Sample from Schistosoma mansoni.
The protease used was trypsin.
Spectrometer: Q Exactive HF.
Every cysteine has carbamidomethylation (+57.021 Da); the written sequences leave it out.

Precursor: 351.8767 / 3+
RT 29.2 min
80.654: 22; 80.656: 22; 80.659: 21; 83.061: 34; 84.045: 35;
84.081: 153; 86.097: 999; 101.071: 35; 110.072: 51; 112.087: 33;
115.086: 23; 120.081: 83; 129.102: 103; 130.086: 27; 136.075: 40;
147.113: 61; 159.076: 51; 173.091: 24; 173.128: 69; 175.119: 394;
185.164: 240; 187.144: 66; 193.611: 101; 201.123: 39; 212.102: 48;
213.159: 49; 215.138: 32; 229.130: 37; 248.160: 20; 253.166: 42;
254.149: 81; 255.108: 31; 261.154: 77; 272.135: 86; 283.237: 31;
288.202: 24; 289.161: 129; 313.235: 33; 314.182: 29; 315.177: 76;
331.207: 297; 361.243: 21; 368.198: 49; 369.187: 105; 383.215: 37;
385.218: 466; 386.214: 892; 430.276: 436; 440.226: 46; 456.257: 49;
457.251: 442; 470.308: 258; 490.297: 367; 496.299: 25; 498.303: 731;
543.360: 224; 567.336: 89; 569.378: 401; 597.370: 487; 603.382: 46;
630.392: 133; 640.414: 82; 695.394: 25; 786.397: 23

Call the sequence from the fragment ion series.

The precursor ion (m/z 351.8767, charge 3+) has a neutral mass of 1052.608 Da.

y series, reading in from the C-terminus, initial value water plus a proton (19.018):
y1 175.119: +156.101 = R
y2 289.161: +114.042 = N
y3 386.214: +97.053 = P
y4 457.251: +71.037 = A
Delta (MH+ - last y): 596.36 = unidentified residues

b series from the N-terminal end, starting value H+ (1.007):
b ion 385.218: +384.211 = unidentified residues
b ion 498.303: +113.085 = L/I
b ion 597.370: +99.067 = V

Sequence with mass gaps: (384.211 Da)LVAPNR. L stands for leucine or isoleucine, which have the same mass.

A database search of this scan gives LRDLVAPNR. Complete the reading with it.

LRD weighs 384.212, for the gap of 384.211.
Total: 1052.609 Da calculated, 1052.608 Da from the precursor.

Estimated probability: 0.99
Assignments: 175.119 y(1) | 289.161 y(2) | 386.214 y(3) | 193.611 y(3)(2+) | 457.251 y(4) | 229.130 y(4)(2+) | 314.182 y(8)(3+) | 385.218 b(3) | 498.303 b(4) | 597.370 b(5) | 272.135 y(2)-17 | 369.187 y(3)-17 | 440.226 y(4)-17 | 253.166 b(2)-17 | 470.308 a(4) | 569.378 a(5) | 185.164 LV-28 internal | 212.102 PN internal | 213.159 LV internal | 86.097 imm. L/I | 112.087 imm. R-17
Further peaks fit a co-eluting peptide: ASLVGVR, 2+, precursor 351.22. Ions: 159.076 b(2) | 331.207 y(3) | 430.276 y(4) | 543.360 y(5) | 630.392 y(6)